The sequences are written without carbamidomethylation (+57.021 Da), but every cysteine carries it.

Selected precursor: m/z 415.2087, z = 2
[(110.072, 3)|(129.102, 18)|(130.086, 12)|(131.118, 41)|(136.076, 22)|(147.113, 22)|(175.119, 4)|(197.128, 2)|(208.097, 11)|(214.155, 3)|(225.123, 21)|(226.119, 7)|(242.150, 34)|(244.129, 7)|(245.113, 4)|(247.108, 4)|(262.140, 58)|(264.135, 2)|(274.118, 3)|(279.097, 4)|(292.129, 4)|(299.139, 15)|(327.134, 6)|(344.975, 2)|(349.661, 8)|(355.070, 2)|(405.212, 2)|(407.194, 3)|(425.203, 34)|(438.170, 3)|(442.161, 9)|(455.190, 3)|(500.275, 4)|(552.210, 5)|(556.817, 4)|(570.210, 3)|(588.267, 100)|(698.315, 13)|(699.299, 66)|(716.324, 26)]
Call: LQYYDK (confidence 0.99)
PTMs: none
Elemental formula: C39H56N8O12
Error: +1.3 ppm
Matched intensity: 83%
Stretches of unproven order: none
Assignments:
y4	588.267
y5-NH3	699.299
y2	262.140
b2	242.150
y3	425.203
y5	716.324
imm(Y)	136.076
y1	147.113
b2-NH3	225.123
y1-H2O	129.102
internal YY-CO	299.139
y5-H2O	698.315
y1-NH3	130.086
internal YYD	442.161
y5-H2O^2	349.661
y2-H2O	244.129
internal YY	327.134
internal YD	279.097
internal QY	292.129
y2-NH3	245.113
y3-H2O	407.194
internal QYY	455.190
a2	214.155
internal QY-CO	264.135
b3	405.212

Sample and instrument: This one is from Homo sapiens. The protease here was trypsin. Fragmentation = HCD.